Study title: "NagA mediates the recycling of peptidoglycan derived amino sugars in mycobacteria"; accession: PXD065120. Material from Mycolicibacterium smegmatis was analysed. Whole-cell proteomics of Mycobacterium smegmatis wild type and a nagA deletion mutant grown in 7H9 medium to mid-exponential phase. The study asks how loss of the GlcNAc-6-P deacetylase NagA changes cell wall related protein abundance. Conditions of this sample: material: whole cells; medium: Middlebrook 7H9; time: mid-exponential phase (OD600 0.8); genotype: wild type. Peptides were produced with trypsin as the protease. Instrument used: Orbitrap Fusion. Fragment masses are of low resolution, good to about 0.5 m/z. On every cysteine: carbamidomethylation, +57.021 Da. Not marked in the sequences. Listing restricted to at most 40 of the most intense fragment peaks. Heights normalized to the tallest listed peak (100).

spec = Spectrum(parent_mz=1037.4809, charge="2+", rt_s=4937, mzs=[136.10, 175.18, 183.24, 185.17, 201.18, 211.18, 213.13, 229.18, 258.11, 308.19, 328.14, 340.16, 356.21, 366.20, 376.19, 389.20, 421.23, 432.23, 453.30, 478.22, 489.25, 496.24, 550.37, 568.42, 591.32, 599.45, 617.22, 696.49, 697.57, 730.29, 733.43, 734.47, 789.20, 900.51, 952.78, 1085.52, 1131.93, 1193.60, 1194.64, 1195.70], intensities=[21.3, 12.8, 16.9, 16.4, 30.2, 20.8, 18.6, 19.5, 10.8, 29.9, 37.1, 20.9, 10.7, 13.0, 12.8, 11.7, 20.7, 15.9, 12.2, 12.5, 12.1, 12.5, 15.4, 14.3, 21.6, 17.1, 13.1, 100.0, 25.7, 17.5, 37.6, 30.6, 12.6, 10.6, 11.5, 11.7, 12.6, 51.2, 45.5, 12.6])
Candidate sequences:
- GIPDDPAGSAPENFDLATMR (very likely, 90%)
Molecular formula: C88H136N24O32S
Monoisotopic mass: 2072.9473 Da
Precursor mass error: -0.0 ppm
Bond coverage: 6 of 19
Protein match: Pyridoxine/pyridoxamine 5'-phosphate oxidase (pdxH, A0R420)
Order not shown by the fragments: G1-I2, P3-D5, P6-A10, P11-D15, A17-M19
Annotation: y1 = 175.18 | y3-H2O = 389.20 | y4 = 478.22 | y5 = 591.32 | y15++ = 789.20 | y18++ = 952.78 | y10 = 1193.60 | y10 isotope = 1194.64